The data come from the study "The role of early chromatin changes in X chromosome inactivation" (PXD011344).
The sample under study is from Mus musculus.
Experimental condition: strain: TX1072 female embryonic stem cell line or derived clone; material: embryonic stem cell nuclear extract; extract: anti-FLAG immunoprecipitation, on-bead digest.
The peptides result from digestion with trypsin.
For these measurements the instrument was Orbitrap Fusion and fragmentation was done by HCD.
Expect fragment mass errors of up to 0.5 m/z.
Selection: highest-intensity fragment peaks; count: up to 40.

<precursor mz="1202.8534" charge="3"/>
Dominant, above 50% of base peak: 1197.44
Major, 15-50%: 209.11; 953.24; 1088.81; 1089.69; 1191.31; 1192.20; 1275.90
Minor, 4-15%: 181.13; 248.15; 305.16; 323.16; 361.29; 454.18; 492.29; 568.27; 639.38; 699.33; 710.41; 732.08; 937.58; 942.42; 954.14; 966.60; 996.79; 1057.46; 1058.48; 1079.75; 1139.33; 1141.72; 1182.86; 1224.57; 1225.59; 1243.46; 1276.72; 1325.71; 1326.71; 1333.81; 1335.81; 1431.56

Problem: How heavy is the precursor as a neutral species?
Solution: That works out to 3605.538 Da: (m/z − 1.00728) × 3.

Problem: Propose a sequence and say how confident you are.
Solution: HANMNMNEDGESTPSSPSEEHTATDNIAFMITK
Conf.: 99%
Runners-up: none close

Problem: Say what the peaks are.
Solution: 248.15 y2 | 361.29 y3 | 492.29 y4 | 639.38 y5 | 710.41 y6 | 937.58 y8 | 1224.57 y11 | 1325.71 y12 | 732.08 y13^2+ | 953.24 y17^2+ | 996.79 y18^2+ | 1088.81 y20^2+ | 1139.33 y21^2+ | 1182.86 y22^2+ | 1275.90 y24^2+ | 209.11 b2 | 323.16 b3 | 454.18 b4 | 568.27 b5 | 699.33 b6 | 942.42 b8 | 1057.46 b9 | 1243.46 b11 | 1431.56 b13 | 1141.72 b21^2+ | 1335.81 b25^2+ | 1079.75 y20-18^2+ | 305.16 b3-18 | 1058.48 b9 M+1 | 1225.59 y11 M+1 | 1326.71 y12 M+1

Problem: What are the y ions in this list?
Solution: y2, y3, y4, y5, y6, y8, y11, y12, y13, y17, y18, y20, y21, y22 and y24.